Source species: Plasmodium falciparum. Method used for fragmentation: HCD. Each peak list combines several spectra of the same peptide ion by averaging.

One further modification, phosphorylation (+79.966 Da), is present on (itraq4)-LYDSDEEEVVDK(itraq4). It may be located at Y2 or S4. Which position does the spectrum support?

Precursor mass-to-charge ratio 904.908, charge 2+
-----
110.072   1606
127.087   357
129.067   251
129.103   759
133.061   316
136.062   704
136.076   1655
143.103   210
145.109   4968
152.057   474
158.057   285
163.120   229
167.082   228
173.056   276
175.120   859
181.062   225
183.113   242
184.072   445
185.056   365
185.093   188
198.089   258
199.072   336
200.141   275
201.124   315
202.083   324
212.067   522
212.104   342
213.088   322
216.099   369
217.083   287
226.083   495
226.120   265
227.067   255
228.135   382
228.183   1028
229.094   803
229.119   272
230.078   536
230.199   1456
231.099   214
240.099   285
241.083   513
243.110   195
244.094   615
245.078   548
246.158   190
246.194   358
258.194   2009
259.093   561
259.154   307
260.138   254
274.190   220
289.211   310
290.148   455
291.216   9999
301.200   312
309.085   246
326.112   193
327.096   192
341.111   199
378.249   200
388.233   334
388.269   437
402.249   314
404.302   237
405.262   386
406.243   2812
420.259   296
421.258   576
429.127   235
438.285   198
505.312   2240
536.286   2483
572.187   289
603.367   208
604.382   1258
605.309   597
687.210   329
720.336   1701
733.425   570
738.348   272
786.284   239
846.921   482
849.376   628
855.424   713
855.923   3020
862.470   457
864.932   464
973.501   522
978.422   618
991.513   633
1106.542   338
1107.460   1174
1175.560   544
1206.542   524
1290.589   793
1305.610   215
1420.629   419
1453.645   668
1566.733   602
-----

It is on S4, making the peptide (itraq4)-LYDS(ph)DEEEVVDK(itraq4). The evidence from b2 at 421.258 and b3 at 536.286 fits S4 and not Y2.

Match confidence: 99%
Marked peaks: 291.216 is y1; 145.109 is whole tag; 855.923 is precursor-H3PO4 2+; 406.243 is y2; 536.286 is b3; 505.312 is y3; 258.194 is b1; 720.336 is b5-H3PO4; 136.076 is imm. Y; 230.199 is a1; 604.382 is y4; 1107.460 is b8-H3PO4; 1290.589 is y10-H3PO4; 1453.645 is y11-H3PO4; 991.513 is y7; 849.376 is b6-H3PO4; 978.422 is b7-H3PO4; 605.309 is b4-H3PO4; 421.258 is b2; 733.425 is y5; 259.093 is internal EE; 245.078 is internal DE; 1175.560 is y9-H3PO4; 1206.542 is b9-H3PO4; 973.501 is y7-H2O; 241.083 is internal EE-H2O; 862.470 is y6; 1420.629 is b11-H3PO4; 1106.542 is y8; 388.233 is y2-H2O; 201.124 is internal EV-CO; 217.083 is internal DE-CO; 229.119 is internal EV; 227.067 is internal DE-H2O; 274.190 is y1-NH3; 1305.610 is b10-H3PO4; 231.099 is internal EE-CO